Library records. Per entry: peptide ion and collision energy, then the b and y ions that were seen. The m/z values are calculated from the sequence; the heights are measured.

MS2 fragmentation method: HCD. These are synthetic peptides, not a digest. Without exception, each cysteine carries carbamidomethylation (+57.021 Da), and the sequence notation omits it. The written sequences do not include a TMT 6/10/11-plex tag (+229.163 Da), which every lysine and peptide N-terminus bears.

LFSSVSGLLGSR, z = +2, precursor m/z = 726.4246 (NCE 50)
[
MZ: 175.119 abundance: 860 ion: y1;
MZ: 262.151 abundance: 120 ion: y2;
MZ: 319.172 abundance: 190 ion: y3;
MZ: 343.254 abundance: 1000 ion: b1;
MZ: 432.257 abundance: 110 ion: y4;
MZ: 490.323 abundance: 420 ion: b2;
MZ: 545.341 abundance: 30 ion: y5;
MZ: 577.355 abundance: 380 ion: b3;
MZ: 602.362 abundance: 90 ion: y6;
MZ: 664.387 abundance: 720 ion: b4;
MZ: 689.394 abundance: 90 ion: y7;
MZ: 763.455 abundance: 190 ion: b5;
MZ: 788.462 abundance: 60 ion: y8;
MZ: 850.487 abundance: 210 ion: b6;
MZ: 875.495 abundance: 50 ion: y9;
MZ: 907.509 abundance: 210 ion: b7;
MZ: 962.527 abundance: 70 ion: y10;
MZ: 1020.593 abundance: 30 ion: b8;
MZ: 1109.595 abundance: 40 ion: y11;
MZ: 1277.730 abundance: 30 ion: b11
]

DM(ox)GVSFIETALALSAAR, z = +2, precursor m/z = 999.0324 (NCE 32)
[
MZ: 175.119 abundance: 600 ion: y1;
MZ: 345.197 abundance: 1000 ion: b1;
MZ: 404.225 abundance: 200 ion: y4;
MZ: 588.346 abundance: 200 ion: y6;
MZ: 648.322 abundance: 400 ion: b4;
MZ: 873.515 abundance: 600 ion: y9;
MZ: 882.423 abundance: 200 ion: b6;
MZ: 1002.558 abundance: 400 ion: y10;
MZ: 1262.710 abundance: 200 ion: y12;
MZ: 1349.742 abundance: 400 ion: y13
]

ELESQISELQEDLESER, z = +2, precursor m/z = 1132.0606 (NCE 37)
[
MZ: 175.119 abundance: 510 ion: y1;
MZ: 304.162 abundance: 80 ion: y2;
MZ: 359.213 abundance: 890 ion: b1;
MZ: 391.194 abundance: 410 ion: y3;
MZ: 472.297 abundance: 440 ion: b2;
MZ: 503.228 abundance: 40 ion: y8²⁺;
MZ: 520.236 abundance: 110 ion: y4;
MZ: 601.339 abundance: 620 ion: b3;
MZ: 633.320 abundance: 1000 ion: y5;
MZ: 688.371 abundance: 310 ion: b4;
MZ: 748.347 abundance: 210 ion: y6;
MZ: 816.430 abundance: 620 ion: b5;
MZ: 877.390 abundance: 50 ion: y7;
MZ: 929.514 abundance: 370 ion: b6;
MZ: 1005.448 abundance: 130 ion: y8;
MZ: 1016.546 abundance: 150 ion: b7;
MZ: 1118.532 abundance: 230 ion: y9;
MZ: 1145.589 abundance: 230 ion: b8;
MZ: 1247.575 abundance: 90 ion: y10;
MZ: 1258.673 abundance: 80 ion: b9;
MZ: 1334.607 abundance: 200 ion: y11;
MZ: 1447.691 abundance: 60 ion: y12
]

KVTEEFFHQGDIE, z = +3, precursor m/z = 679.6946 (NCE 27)
[
MZ: 148.060 abundance: 45 ion: y1;
MZ: 261.145 abundance: 91 ion: y2;
MZ: 294.218 abundance: 45 ion: b1²⁺;
MZ: 343.752 abundance: 91 ion: b2²⁺;
MZ: 394.276 abundance: 45 ion: b3²⁺;
MZ: 458.797 abundance: 91 ion: b4²⁺;
MZ: 523.318 abundance: 182 ion: b5²⁺;
MZ: 561.251 abundance: 227 ion: y5;
MZ: 596.853 abundance: 364 ion: b6²⁺;
MZ: 670.387 abundance: 1000 ion: b7²⁺;
MZ: 698.310 abundance: 91 ion: y6;
MZ: 738.916 abundance: 819 ion: b8²⁺;
MZ: 802.945 abundance: 91 ion: b9²⁺;
MZ: 888.970 abundance: 182 ion: b11²⁺;
MZ: 1339.766 abundance: 45 ion: b7
]

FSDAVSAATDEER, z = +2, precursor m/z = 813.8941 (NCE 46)
[
MZ: 175.119 abundance: 770 ion: y1;
MZ: 304.162 abundance: 470 ion: y2;
MZ: 377.239 abundance: 200 ion: b1;
MZ: 433.204 abundance: 370 ion: y3;
MZ: 464.271 abundance: 100 ion: b2;
MZ: 548.231 abundance: 40 ion: y4;
MZ: 579.298 abundance: 1000 ion: b3;
MZ: 650.335 abundance: 550 ion: b4;
MZ: 720.316 abundance: 20 ion: y6;
MZ: 749.403 abundance: 210 ion: b5;
MZ: 791.353 abundance: 20 ion: y7;
MZ: 836.435 abundance: 130 ion: b6;
MZ: 878.385 abundance: 40 ion: y8;
MZ: 907.472 abundance: 40 ion: b7;
MZ: 977.453 abundance: 20 ion: y9;
MZ: 1048.491 abundance: 80 ion: y10
]

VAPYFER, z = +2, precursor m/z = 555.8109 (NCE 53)
[
MZ: 175.119 abundance: 670 ion: y1;
MZ: 304.162 abundance: 80 ion: y2;
MZ: 329.239 abundance: 690 ion: b1;
MZ: 400.276 abundance: 1000 ion: b2;
MZ: 451.230 abundance: 80 ion: y3;
MZ: 497.328 abundance: 80 ion: b3;
MZ: 614.293 abundance: 30 ion: y4;
MZ: 660.392 abundance: 50 ion: b4;
MZ: 711.346 abundance: 30 ion: y5;
MZ: 782.383 abundance: 20 ion: y6
]

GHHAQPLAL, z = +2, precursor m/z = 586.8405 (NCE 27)
[
MZ: 203.139 abundance: 30 ion: y2;
MZ: 316.223 abundance: 20 ion: y3;
MZ: 316.677 abundance: 90 ion: b4²⁺;
MZ: 380.706 abundance: 930 ion: b5²⁺;
MZ: 413.276 abundance: 710 ion: y4;
MZ: 424.251 abundance: 110 ion: b2;
MZ: 429.233 abundance: 250 ion: b6²⁺;
MZ: 485.775 abundance: 1000 ion: b7²⁺;
MZ: 521.293 abundance: 990 ion: b8²⁺;
MZ: 541.334 abundance: 70 ion: y5;
MZ: 561.310 abundance: 160 ion: b3;
MZ: 632.347 abundance: 260 ion: b4;
MZ: 749.430 abundance: 30 ion: y7;
MZ: 760.405 abundance: 980 ion: b5
]

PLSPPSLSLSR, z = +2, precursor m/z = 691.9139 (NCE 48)
[
MZ: 175.119 abundance: 750 ion: y1;
MZ: 262.151 abundance: 150 ion: y2;
MZ: 327.223 abundance: 110 ion: b1;
MZ: 375.235 abundance: 100 ion: y3;
MZ: 440.307 abundance: 660 ion: b2;
MZ: 462.267 abundance: 150 ion: y4;
MZ: 527.339 abundance: 1000 ion: b3;
MZ: 575.351 abundance: 80 ion: y5;
MZ: 662.383 abundance: 50 ion: y6;
MZ: 759.436 abundance: 100 ion: y7;
MZ: 808.477 abundance: 160 ion: b6;
MZ: 856.489 abundance: 240 ion: y8;
MZ: 921.561 abundance: 20 ion: b7;
MZ: 943.521 abundance: 100 ion: y9;
MZ: 1056.605 abundance: 40 ion: y10
]

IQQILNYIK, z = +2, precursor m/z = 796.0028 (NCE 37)
[
MZ: 343.254 abundance: 750 ion: b1;
MZ: 376.276 abundance: 1000 ion: y1;
MZ: 471.313 abundance: 550 ion: b2;
MZ: 489.360 abundance: 410 ion: y2;
MZ: 599.371 abundance: 810 ion: b3;
MZ: 652.423 abundance: 340 ion: y3;
MZ: 712.456 abundance: 610 ion: b4;
MZ: 766.466 abundance: 480 ion: y4;
MZ: 825.540 abundance: 370 ion: b5;
MZ: 879.550 abundance: 510 ion: y5;
MZ: 939.582 abundance: 370 ion: b6;
MZ: 992.634 abundance: 200 ion: y6;
MZ: 1102.646 abundance: 280 ion: b7;
MZ: 1120.693 abundance: 140 ion: y7;
MZ: 1215.730 abundance: 150 ion: b8;
MZ: 1248.751 abundance: 230 ion: y8
]

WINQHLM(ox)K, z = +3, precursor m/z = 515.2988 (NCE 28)
[
MZ: 262.159 abundance: 10 ion: y2²⁺;
MZ: 318.701 abundance: 150 ion: y3²⁺;
MZ: 376.276 abundance: 160 ion: y1;
MZ: 387.231 abundance: 240 ion: y4²⁺;
MZ: 416.250 abundance: 50 ion: b1;
MZ: 451.260 abundance: 30 ion: y5²⁺;
MZ: 454.751 abundance: 1000 ion: b5²⁺;
MZ: 508.281 abundance: 30 ion: y6²⁺;
MZ: 511.293 abundance: 380 ion: b6²⁺;
MZ: 523.311 abundance: 360 ion: y2;
MZ: 529.334 abundance: 60 ion: b2;
MZ: 564.823 abundance: 30 ion: y7²⁺;
MZ: 584.810 abundance: 60 ion: b7²⁺;
MZ: 636.395 abundance: 200 ion: y3;
MZ: 643.377 abundance: 90 ion: b3;
MZ: 771.435 abundance: 280 ion: b4;
MZ: 773.454 abundance: 40 ion: y4;
MZ: 908.494 abundance: 40 ion: b5
]

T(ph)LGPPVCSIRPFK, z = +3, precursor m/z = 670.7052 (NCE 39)
[
MZ: 310.702 abundance: 110 ion: y3²⁺;
MZ: 376.276 abundance: 590 ion: y1;
MZ: 388.753 abundance: 80 ion: y4²⁺;
MZ: 411.184 abundance: 310 ion: b1;
MZ: 445.295 abundance: 60 ion: y5²⁺;
MZ: 488.811 abundance: 70 ion: y6²⁺;
MZ: 523.344 abundance: 120 ion: y2;
MZ: 524.268 abundance: 60 ion: b2;
MZ: 568.826 abundance: 80 ion: y7²⁺;
MZ: 581.290 abundance: 250 ion: b3;
MZ: 618.360 abundance: 60 ion: y8²⁺;
MZ: 620.397 abundance: 990 ion: y3;
MZ: 666.887 abundance: 380 ion: y9²⁺;
MZ: 678.343 abundance: 70 ion: b4;
MZ: 715.413 abundance: 1000 ion: y10²⁺;
MZ: 743.924 abundance: 980 ion: y11²⁺;
MZ: 776.498 abundance: 100 ion: y4;
MZ: 800.466 abundance: 540 ion: y12²⁺;
MZ: 874.464 abundance: 60 ion: b6;
MZ: 1136.645 abundance: 100 ion: y7;
MZ: 1235.713 abundance: 50 ion: y8;
MZ: 1332.766 abundance: 160 ion: y9;
MZ: 1429.819 abundance: 60 ion: y10;
MZ: 1486.840 abundance: 70 ion: y11
]

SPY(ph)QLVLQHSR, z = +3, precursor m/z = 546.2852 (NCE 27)
[
MZ: 175.119 abundance: 60 ion: y1;
MZ: 200.109 abundance: 50 ion: y3²⁺;
MZ: 262.151 abundance: 130 ion: y2;
MZ: 264.138 abundance: 60 ion: y4²⁺;
MZ: 317.202 abundance: 90 ion: b1;
MZ: 320.680 abundance: 410 ion: y5²⁺;
MZ: 370.214 abundance: 330 ion: y6²⁺;
MZ: 399.210 abundance: 310 ion: y3;
MZ: 414.255 abundance: 60 ion: b2;
MZ: 426.756 abundance: 90 ion: y7²⁺;
MZ: 490.785 abundance: 10 ion: y8²⁺;
MZ: 527.268 abundance: 520 ion: y4;
MZ: 640.353 abundance: 1000 ion: y5;
MZ: 657.285 abundance: 190 ion: b3;
MZ: 660.827 abundance: 50 ion: y10²⁺;
MZ: 688.352 abundance: 40 ion: b9²⁺;
MZ: 731.868 abundance: 40 ion: b10²⁺;
MZ: 739.421 abundance: 340 ion: y6;
MZ: 785.343 abundance: 510 ion: b4;
MZ: 852.505 abundance: 110 ion: y7;
MZ: 898.427 abundance: 400 ion: b5;
MZ: 997.496 abundance: 170 ion: b6;
MZ: 1110.580 abundance: 40 ion: b7;
MZ: 1238.638 abundance: 20 ion: b8
]

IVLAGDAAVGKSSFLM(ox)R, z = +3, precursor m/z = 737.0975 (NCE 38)
[
MZ: 175.119 abundance: 493 ion: y1;
MZ: 322.154 abundance: 26 ion: y2;
MZ: 343.254 abundance: 1000 ion: b1;
MZ: 442.323 abundance: 688 ion: b2;
MZ: 555.407 abundance: 493 ion: b3;
MZ: 582.307 abundance: 26 ion: y4;
MZ: 585.829 abundance: 39 ion: y8²⁺;
MZ: 626.444 abundance: 325 ion: b4;
MZ: 635.363 abundance: 65 ion: y9²⁺;
MZ: 670.882 abundance: 39 ion: y10²⁺;
MZ: 683.465 abundance: 78 ion: b5;
MZ: 706.400 abundance: 377 ion: y11²⁺;
MZ: 727.461 abundance: 195 ion: b11²⁺;
MZ: 756.371 abundance: 39 ion: y6;
MZ: 763.914 abundance: 39 ion: y12²⁺;
MZ: 770.977 abundance: 117 ion: b12²⁺;
MZ: 792.424 abundance: 78 ion: y13²⁺;
MZ: 798.492 abundance: 792 ion: b6;
MZ: 814.493 abundance: 117 ion: b13²⁺;
MZ: 827.943 abundance: 52 ion: y14²⁺;
MZ: 869.529 abundance: 195 ion: b7;
MZ: 884.485 abundance: 91 ion: y15²⁺;
MZ: 888.027 abundance: 208 ion: b14²⁺;
MZ: 934.019 abundance: 104 ion: y16²⁺;
MZ: 940.567 abundance: 247 ion: b8;
MZ: 944.569 abundance: 156 ion: b15²⁺;
MZ: 1039.635 abundance: 78 ion: b9;
MZ: 1170.650 abundance: 52 ion: y8
]

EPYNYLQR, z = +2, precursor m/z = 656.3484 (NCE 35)
[
MZ: 175.119 abundance: 530 ion: y1;
MZ: 303.178 abundance: 60 ion: y2;
MZ: 359.213 abundance: 1000 ion: b1;
MZ: 416.262 abundance: 60 ion: y3;
MZ: 456.266 abundance: 90 ion: b2;
MZ: 477.246 abundance: 20 ion: y7²⁺;
MZ: 579.325 abundance: 60 ion: y4;
MZ: 619.329 abundance: 140 ion: b3;
MZ: 693.368 abundance: 70 ion: y5;
MZ: 733.372 abundance: 510 ion: b4;
MZ: 856.431 abundance: 60 ion: y6;
MZ: 896.435 abundance: 300 ion: b5;
MZ: 953.484 abundance: 830 ion: y7;
MZ: 1009.519 abundance: 120 ion: b6;
MZ: 1137.578 abundance: 70 ion: b7
]